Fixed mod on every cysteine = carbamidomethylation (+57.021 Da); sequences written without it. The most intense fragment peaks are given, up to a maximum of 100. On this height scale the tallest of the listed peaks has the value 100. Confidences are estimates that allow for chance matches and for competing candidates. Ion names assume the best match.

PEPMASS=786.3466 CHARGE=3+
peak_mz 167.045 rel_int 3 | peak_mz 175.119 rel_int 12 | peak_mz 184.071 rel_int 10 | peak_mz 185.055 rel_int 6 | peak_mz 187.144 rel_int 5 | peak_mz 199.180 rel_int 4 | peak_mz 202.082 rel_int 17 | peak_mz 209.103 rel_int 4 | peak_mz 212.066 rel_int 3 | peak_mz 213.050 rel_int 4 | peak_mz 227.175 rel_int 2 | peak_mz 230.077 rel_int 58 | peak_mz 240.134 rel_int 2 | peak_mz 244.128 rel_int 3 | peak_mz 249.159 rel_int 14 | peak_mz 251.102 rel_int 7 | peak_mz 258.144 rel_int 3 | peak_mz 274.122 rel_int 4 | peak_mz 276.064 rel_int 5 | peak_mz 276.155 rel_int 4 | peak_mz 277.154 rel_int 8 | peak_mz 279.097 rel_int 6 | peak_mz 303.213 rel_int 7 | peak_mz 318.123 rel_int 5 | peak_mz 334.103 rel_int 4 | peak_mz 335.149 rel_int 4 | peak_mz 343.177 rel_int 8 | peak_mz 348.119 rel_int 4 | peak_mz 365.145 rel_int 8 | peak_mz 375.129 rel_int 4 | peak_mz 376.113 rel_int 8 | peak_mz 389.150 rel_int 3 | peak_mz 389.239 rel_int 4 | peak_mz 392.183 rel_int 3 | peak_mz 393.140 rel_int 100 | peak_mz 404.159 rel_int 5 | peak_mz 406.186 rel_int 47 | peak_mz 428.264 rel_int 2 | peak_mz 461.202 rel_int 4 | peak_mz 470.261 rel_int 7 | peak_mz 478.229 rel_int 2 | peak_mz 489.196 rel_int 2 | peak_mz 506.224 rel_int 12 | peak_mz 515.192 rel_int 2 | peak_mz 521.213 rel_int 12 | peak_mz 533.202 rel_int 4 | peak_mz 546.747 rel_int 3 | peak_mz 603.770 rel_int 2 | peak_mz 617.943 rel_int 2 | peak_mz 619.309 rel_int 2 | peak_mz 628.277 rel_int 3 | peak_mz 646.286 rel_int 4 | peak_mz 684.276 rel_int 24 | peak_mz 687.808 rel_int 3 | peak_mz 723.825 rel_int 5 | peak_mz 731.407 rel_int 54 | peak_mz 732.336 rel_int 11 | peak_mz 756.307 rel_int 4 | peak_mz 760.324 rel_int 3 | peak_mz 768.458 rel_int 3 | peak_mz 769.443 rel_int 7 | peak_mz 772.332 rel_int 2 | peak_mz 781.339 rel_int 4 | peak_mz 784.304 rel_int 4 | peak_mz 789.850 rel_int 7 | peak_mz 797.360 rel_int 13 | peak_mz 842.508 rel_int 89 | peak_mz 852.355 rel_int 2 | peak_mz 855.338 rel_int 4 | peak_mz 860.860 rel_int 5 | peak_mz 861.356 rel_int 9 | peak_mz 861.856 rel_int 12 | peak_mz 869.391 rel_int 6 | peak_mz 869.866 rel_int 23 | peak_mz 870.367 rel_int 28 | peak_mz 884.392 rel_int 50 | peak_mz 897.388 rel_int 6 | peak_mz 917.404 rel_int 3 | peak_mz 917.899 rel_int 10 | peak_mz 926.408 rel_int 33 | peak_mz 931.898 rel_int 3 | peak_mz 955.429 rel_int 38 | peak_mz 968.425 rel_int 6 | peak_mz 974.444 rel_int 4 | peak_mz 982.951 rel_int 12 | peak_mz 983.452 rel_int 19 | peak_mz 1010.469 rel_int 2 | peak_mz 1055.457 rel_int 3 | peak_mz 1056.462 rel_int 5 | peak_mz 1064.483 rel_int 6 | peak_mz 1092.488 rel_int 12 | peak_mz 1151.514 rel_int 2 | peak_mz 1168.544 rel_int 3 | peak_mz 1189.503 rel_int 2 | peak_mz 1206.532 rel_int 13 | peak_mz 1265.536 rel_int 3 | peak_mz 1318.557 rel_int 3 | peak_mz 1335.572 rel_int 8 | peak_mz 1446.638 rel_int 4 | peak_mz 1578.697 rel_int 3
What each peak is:
y1+	175.119
y2+	335.149
y3+	406.186
y4+	521.213
y5+	684.276
y6+	797.360
y7+	884.392
y8+	955.429
y9+	1092.488
y9++	546.747
y10+	1206.532
y10++	603.770
y11+	1335.572
y12++	732.336
y13+	1578.697
y13++	789.850
y14++	869.866
y15++	926.408
y16++	982.951
y17++	1064.483
b2+	230.077
b3+	393.140
b4+	506.224
b5+	619.309
b10+	1265.536
y2-NH3+	318.123
y10-NH3+	1189.503
y11-NH3+	1318.557
y12-NH3+	1446.638
y12-NH3++	723.825
y13-NH3++	781.339
y14-H2O++	860.860
y14-NH3++	861.356
y15-H2O++	917.404
y15-NH3++	917.899
y16-NH3++	974.444
b2-H2O+	212.066
b2-NH3+	213.050
b3-H2O+	375.129
b3-NH3+	376.113
b4-NH3+	489.196
b13-NH3++	772.332
a2+	202.082
a3+	365.145
a4+	478.229
II-CO internal	199.180
HA internal	209.103
II internal	227.175
KE-H2O internal	240.134
DK internal	244.128
YI-CO internal	249.159
DY-CO internal	251.102
KE internal	258.144
IC internal	274.122
CD internal	276.064
YI internal	277.154
DY internal	279.097
ICD internal	389.150
DYI internal	392.183
CDK internal	404.159
CDKE internal	533.202
y14-NH3++ isotope	861.856
y14++ isotope	870.367
y16++ isotope	983.452
Proposed sequence: NDYIICDKENHASIYDACR
Chance of being right: 0.99
PTMs: only the fixed ones | Precursor mass error: -1.4 ppm | Share of listed intensity explained: 72% | Source protein: Putative 8-amino-7-oxononanoate synthase/2-amino-3-ketobutyrate coenzyme A ligase (Cst_c23550, L7VM73) | Location: 125-143 | Residues the ladder does not order: N1-D2

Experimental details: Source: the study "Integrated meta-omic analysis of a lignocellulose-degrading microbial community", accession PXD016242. Sample conditions: organism: SEM1b microbial consortium (Ruminiclostridium thermocellum, Coprothermobacter proteolyticus, Methanothermobacter thermautotrophicus and others); material: cells from culture; medium: spruce cellulose medium; time: 13 h. Digestion was done with trypsin. Instrument = Q Exactive; fragmentation = HCD.